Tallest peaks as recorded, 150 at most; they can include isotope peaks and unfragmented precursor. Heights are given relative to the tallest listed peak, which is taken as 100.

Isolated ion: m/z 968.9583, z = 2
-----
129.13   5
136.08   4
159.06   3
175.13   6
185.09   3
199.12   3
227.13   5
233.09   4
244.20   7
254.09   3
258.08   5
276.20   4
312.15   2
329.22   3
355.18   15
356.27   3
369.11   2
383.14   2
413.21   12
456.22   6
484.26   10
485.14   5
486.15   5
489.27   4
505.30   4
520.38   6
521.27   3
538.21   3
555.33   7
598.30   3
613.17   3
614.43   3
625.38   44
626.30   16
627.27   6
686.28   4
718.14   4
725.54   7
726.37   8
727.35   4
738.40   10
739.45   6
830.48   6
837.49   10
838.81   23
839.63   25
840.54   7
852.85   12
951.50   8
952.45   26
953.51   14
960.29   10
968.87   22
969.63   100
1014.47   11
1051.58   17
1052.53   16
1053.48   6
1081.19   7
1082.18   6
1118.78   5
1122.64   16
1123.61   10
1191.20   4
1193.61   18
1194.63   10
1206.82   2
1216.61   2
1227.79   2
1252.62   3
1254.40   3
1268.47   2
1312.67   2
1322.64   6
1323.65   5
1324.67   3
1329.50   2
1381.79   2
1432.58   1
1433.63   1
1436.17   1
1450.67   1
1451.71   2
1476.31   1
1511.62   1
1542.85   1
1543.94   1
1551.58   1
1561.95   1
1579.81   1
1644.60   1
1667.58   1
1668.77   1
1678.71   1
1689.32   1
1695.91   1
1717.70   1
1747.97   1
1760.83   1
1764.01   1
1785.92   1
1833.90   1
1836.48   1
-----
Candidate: EMPEQEAAVDVIPDHTR, 99%
Modifications: none
Theoretical neutral mass: 1935.8996 Da
Share of listed intensity explained: 41%
Backbone bonds with an ion: 13 of 16
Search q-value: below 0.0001
Order not fixed by the main ion series: E1-M2, P3-E4, P13-D14
Ions assigned: 625.38 y5; 952.45 y8; 838.81 y15 2+; 1193.61 y11; 1051.58 y9; 1122.64 y10; 626.30 y5 M+1; 953.51 y8 M+1; 413.21 y3; 1194.63 y11 M+1; 960.29 p-H2O 2+; 837.49 y7; 738.40 y6; 1123.61 y10 M+1; 726.37 b6-H2O or y13 2+; 1322.64 y12; 175.13 y1; 739.45 y6 M+1; 1323.65 y12 M+1; 258.08 y2-H2O; 276.20 y2; 233.09 a2; 598.30 b5-NH3; 1312.67 b12; 1381.79 a13; 1433.63 y13-NH3; 1450.67 y13

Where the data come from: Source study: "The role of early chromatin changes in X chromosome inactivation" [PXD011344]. The sample was obtained from Mus musculus. Enzyme: trypsin. Fragmentation: HCD; instrument: Orbitrap Fusion. Fragments were measured at unit resolution, so match them within 0.5 m/z.